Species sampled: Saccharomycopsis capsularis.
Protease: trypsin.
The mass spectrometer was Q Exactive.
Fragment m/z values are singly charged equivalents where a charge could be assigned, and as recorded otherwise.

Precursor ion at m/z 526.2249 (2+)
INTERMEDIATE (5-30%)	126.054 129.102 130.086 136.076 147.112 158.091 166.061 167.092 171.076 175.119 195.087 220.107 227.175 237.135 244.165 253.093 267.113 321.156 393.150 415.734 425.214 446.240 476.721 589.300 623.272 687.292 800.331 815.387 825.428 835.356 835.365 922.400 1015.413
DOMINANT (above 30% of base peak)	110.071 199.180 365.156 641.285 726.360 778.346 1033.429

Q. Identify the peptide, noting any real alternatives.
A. ESGHDTSYR
Certainty: 0.99

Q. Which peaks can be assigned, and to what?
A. Imm-H (110.071), Imm-Y (136.076), y1-NH3 (158.091), internal GH-CO (167.092), y1 (175.119), internal GH (195.087), internal HD (253.093), y2-NH3 (321.156), b4-H2O (393.150), y3 (425.214), y5-H2O (623.272), y5 (641.285), y6 (778.346), y7 (835.365), y8 (922.400)

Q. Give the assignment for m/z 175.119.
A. The peak at m/z 175.119 is assigned to y1, which represents the last residue (R), charge 1+.

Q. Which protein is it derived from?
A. Trehalase (DASC09_040680, A0AAV5QPN1, Saccharomycopsis crataegensis), residues 504 to 512.